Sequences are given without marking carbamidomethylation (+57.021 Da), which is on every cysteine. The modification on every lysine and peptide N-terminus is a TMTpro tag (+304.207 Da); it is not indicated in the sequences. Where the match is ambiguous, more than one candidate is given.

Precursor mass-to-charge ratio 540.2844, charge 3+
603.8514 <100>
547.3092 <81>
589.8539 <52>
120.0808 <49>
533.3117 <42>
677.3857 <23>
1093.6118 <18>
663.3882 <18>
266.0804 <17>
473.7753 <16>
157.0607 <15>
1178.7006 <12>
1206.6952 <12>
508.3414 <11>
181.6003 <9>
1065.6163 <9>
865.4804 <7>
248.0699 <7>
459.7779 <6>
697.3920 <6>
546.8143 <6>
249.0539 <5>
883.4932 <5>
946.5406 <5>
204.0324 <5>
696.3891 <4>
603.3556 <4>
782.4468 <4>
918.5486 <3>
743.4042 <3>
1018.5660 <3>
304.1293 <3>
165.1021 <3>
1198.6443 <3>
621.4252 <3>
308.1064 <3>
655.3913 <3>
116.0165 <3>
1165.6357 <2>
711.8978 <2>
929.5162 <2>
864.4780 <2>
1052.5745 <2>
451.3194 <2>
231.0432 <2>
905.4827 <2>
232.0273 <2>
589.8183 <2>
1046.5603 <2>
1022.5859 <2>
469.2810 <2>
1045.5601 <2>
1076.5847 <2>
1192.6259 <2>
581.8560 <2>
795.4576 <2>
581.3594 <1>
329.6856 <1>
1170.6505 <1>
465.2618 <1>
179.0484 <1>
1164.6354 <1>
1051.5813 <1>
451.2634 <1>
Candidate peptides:
1) RPPSGFFLFCS	leaning, 75%
Ion assignments: [(603.8514, "b8++"), (547.3092, "b7++"), (120.0808, "F immonium"), (677.3857, "b9++"), (1093.6118, "b7"), (266.0804, "y2"), (473.7753, "b6++"), (1178.7006, "a8"), (1206.6952, "b8"), (1065.6163, "a7"), (248.0699, "y2-H2O"), (946.5406, "b6"), (782.4468, "b5-NH3"), (918.5486, "a6"), (308.1064, "internal FC"), (929.5162, "b6-NH3"), (1076.5847, "b7-NH3"), (465.2618, "b6-NH3++")]

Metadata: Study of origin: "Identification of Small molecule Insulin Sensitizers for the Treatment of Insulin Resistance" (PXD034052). Origin (species): Mus musculus. Sample conditions: multiplex: pooled TMTpro-16plex channels of mixed experimental conditions. Proteolytic enzyme: trypsin. MS/MS on Orbitrap Eclipse, fragmentation by HCD.